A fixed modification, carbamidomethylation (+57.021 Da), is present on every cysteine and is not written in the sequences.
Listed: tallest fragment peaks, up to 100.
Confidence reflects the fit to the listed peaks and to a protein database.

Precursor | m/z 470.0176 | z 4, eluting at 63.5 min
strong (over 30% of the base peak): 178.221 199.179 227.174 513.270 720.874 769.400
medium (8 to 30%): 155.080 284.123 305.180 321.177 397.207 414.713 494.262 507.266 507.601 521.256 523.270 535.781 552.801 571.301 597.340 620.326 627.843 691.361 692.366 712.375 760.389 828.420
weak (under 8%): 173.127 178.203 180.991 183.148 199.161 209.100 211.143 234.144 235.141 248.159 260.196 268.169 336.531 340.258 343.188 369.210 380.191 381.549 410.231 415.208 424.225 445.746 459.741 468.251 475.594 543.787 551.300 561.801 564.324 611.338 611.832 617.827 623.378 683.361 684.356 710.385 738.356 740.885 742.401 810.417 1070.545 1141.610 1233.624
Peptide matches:
  LLLPGELAK(+114.04)HAVSEGTK [0.99]
Theoretical neutral mass: 1876.0418 Da | Precursor mass error: -0.3 ppm | Matched intensity: 69% | Neutral mass: 1876.041 Da
Fragment annotation: {"int PG": 155.080, "int LP-CO": 183.148, "a2": 199.179, "y4-NH3 2+": 209.100, "int LP": 211.143, "b2": 227.174, "y2": 248.159, "int PGE": 284.123, "y3": 305.180, "b3": 340.258, "int LPGE": 397.207, "y8 2+": 414.713, "y14 3+": 513.270, "y5": 521.256, "y9 2+": 535.781, "int LAK(+114.04)H": 564.324, "y10 2+": 571.301, "y6": 620.326, "b6": 623.378, "y11 2+": 627.843, "y12-H2O 2+": 683.361, "y7": 691.361, "y12 2+": 692.366, "int PGELAK(+114.04)": 710.385, "y13 2+": 720.874, "y14-H2O 2+": 760.389, "y14 2+": 769.400, "y8-H2O": 810.417, "y8": 828.420, "y9": 1070.545}

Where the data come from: Taxonomy: Homo sapiens. The sample: strain: HEK293T; material: cells; genotype: mysterin RING finger and RZ finger mutant (H4014N/H4509A) overexpression; extract: K-ε-GG ubiquitin remnant peptide enrichment. The protein sample was treated with trypsin for digestion. The measurements used Orbitrap Fusion Lumos as the mass spectrometer and HCD for fragmentation.